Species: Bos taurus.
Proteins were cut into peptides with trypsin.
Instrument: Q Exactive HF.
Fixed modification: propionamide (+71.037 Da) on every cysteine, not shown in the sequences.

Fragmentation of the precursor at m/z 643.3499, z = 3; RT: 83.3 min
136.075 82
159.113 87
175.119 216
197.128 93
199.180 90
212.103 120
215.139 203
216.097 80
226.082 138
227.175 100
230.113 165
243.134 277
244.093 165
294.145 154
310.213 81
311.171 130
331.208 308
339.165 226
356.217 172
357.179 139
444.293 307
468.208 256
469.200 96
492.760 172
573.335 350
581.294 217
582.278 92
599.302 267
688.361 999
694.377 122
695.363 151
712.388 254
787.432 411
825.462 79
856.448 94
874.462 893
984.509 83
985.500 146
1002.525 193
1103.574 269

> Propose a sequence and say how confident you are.
1. ENLELILTQSVDELGVR (secure)

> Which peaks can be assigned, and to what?
175.119 → y1
197.128 → int. LT-H2O
199.180 → int. LI-CO
212.103 → int. TQ-H2O
215.139 → int. LT
216.097 → a2
226.082 → b2-H2O
227.175 → int. LI
230.113 → int. TQ
243.134 → int. LE
244.093 → b2
331.208 → y3
339.165 → b3-H2O
356.217 → int. LEL
357.179 → b3
444.293 → y4
468.208 → b4-H2O
492.760 → y9-H2O++
573.335 → y5
581.294 → b5-H2O
582.278 → b5-NH3
599.302 → b5
688.361 → y6
694.377 → b6-H2O
695.363 → b6-NH3
712.388 → b6
787.432 → y7
856.448 → y8-H2O
874.462 → y8
984.509 → y9-H2O
985.500 → y9-NH3
1002.525 → y9
1103.574 → y10

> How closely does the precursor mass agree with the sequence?
Error +0.9 ppm vs. calculated m/z 643.3494.